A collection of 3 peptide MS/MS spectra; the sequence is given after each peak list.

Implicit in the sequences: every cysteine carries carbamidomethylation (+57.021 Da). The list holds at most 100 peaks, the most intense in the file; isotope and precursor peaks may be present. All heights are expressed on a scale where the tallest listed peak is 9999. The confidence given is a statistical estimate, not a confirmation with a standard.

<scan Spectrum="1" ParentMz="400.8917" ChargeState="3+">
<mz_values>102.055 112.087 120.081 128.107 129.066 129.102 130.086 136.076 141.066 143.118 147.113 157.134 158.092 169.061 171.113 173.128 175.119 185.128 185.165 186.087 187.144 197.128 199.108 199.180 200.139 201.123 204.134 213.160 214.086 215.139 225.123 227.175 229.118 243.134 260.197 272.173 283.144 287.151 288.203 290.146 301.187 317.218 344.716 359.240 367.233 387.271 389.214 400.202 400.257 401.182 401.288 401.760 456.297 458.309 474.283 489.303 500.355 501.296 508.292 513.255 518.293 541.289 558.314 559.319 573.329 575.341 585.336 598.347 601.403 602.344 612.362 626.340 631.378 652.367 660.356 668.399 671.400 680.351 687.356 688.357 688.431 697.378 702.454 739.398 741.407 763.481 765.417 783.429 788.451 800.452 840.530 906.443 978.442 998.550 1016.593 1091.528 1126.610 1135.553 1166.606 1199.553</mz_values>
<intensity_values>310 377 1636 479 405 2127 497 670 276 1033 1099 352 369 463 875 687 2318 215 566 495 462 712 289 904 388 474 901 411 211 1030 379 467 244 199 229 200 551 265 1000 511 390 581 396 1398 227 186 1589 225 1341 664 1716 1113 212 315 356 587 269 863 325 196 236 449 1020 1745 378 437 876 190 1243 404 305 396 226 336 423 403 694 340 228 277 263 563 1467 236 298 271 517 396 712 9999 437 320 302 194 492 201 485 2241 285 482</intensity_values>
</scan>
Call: GQNLKDEVLGK - probable
Annotation: imm(E) (102.055), y1-H2O+ (129.102), y1-NH3+ (130.086), y1+ (147.113), a2+ (158.092), b2-NH3+ (169.061), b2+ (186.087), y2+ (204.134), y3+ (317.218), y9++ (508.292), y6+ (660.356), y7+ (788.451), y9-NH3+ (998.550), y10-NH3+ (1126.610)

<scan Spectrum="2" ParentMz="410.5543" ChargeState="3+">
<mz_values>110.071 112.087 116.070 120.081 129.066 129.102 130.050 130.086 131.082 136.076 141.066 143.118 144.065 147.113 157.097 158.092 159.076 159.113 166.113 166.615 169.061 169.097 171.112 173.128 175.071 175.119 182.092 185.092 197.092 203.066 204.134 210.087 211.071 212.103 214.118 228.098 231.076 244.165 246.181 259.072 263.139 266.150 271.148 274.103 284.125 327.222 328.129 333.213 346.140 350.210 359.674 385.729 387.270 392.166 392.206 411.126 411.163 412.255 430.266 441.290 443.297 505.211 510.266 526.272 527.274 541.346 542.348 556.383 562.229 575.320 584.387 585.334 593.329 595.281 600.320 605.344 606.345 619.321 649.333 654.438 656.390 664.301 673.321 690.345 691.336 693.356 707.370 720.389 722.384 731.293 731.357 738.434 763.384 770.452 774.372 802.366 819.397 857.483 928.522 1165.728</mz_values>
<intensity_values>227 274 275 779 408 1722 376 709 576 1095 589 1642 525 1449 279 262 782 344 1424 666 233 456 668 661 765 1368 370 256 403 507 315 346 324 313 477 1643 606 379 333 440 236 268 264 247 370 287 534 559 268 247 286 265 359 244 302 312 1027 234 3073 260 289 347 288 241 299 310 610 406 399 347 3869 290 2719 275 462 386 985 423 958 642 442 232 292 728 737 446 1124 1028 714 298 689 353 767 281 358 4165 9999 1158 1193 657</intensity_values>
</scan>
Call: DSVASADPALRK - probable
Annotation: imm(R-NH3) (112.087), y1-H2O+ (129.102), y1-NH3+ (130.086), y1+ (147.113), a2+ (175.071), b2+ (203.066), b3-H2O+ (284.125), y6++ (350.210), y7++ (385.729), y5+ (584.387), y7+ (770.452), y8+ (857.483), y9+ (928.522)

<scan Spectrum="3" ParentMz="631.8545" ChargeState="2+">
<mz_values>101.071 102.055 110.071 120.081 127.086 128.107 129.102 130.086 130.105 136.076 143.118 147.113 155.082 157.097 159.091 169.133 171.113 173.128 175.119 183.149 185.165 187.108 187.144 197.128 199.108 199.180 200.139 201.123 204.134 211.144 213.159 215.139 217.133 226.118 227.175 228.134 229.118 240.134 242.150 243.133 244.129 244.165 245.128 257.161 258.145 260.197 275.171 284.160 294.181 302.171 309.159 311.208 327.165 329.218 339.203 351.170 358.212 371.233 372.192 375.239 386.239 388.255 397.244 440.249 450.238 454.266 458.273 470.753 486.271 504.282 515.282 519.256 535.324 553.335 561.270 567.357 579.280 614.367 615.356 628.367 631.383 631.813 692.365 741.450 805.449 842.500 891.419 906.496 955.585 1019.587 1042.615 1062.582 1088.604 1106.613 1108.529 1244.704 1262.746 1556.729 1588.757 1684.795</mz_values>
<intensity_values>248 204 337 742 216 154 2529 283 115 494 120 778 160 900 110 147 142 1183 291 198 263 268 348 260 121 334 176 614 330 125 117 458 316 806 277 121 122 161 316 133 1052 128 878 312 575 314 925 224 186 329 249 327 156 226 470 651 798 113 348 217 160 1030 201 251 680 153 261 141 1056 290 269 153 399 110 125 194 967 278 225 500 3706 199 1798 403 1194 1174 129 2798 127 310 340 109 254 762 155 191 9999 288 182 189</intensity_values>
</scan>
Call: GVSITLLEVM[Oxidation]GK - confident
Annotation: imm(E) (102.055), a2+ (129.102), y1-NH3+ (130.086), a2+ isotope (130.105), y1+ (147.113), b2+ (157.097), y2-NH3+ (187.108), y2+ (204.134), b3-H2O+ (226.118), b3+ (244.129), int. SIT-H2O (284.160), int. SIT (302.171), b4-H2O+ (339.203), y3+ (351.170), y4-CH4SO+ (386.239), b5-H2O+ (440.249), y4+ (450.238), y5-CH4SO+ (515.282), b6-H2O+ (553.335), y5-H2O+ (561.270), y5+ (579.280), y6-CH4SO+ (628.367), y6+ (692.365), y7-CH4SO+ (741.450), y7+ (805.449), y8-CH4SO+ (842.500), y8+ (906.496), y9-CH4SO+ (955.585), y9+ (1019.587), y10-CH4SO+ (1042.615), y10-H2O+ (1088.604), y10+ (1106.613)

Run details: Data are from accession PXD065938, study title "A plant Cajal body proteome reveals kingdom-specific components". Derived from Nicotiana benthamiana. The enzyme used for digestion was trypsin. The software merged each recognised isotope cluster into one peak at charge 1.